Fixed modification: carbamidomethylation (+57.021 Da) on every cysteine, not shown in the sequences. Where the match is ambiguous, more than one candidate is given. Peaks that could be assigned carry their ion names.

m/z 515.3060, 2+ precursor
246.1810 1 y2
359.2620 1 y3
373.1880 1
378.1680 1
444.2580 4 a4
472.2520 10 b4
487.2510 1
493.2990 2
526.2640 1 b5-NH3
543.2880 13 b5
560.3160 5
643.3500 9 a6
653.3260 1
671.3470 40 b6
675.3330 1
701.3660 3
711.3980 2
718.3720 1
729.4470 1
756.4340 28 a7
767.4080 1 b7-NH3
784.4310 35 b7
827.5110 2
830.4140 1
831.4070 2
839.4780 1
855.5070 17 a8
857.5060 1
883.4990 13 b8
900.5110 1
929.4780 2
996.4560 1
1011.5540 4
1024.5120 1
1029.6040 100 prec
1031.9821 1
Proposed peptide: [Formyl]-RSTVAQLVK (65%); else RST[Formyl]VAQLVK (10%); else RS[Formyl]TVAQLVK (5%); else something unlisted (20%)
Organism: Mus musculus

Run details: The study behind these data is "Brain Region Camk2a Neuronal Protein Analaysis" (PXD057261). Organism of origin: Mus musculus. Sample details: extract: BONCAT-labelled protein enrichment (DBCO beads). Protease for the digest: trypsin. The experiment used timsTOF Pro as its mass spectrometer.